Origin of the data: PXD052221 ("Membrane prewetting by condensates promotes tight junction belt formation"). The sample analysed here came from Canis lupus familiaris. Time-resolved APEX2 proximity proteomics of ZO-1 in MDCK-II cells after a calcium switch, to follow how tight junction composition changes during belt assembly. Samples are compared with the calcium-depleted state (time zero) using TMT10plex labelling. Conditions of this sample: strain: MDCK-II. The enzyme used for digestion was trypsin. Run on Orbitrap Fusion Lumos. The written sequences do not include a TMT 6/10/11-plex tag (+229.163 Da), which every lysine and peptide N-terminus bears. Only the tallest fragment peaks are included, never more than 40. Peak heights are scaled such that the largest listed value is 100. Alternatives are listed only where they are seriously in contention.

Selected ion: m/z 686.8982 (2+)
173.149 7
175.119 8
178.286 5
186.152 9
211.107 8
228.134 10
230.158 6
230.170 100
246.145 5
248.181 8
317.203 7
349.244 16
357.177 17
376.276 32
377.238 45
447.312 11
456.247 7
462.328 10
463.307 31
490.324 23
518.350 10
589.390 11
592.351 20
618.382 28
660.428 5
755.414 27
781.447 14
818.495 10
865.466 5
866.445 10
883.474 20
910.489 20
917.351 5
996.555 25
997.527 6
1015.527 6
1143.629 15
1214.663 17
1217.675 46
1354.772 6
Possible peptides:
  FLQYESK - 0.99
Formula: C59[13C]8H103N11[15N]2O17; Monoisotopic mass: 1371.7804 Da; Bond coverage: 6 of 6; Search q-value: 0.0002
Annotated peaks: 230.170 is intact tag; 377.238 is b1; 376.276 is y1; 463.307 is y2; 618.382 is b3; 755.414 is y4; 996.555 is y6; 490.324 is b2; 592.351 is y3; 883.474 is y5; 910.489 is b5; 349.244 is a1; 781.447 is b4; 462.328 is a2; 866.445 is y5-NH3; 997.527 is b6; 865.466 is y5-H2O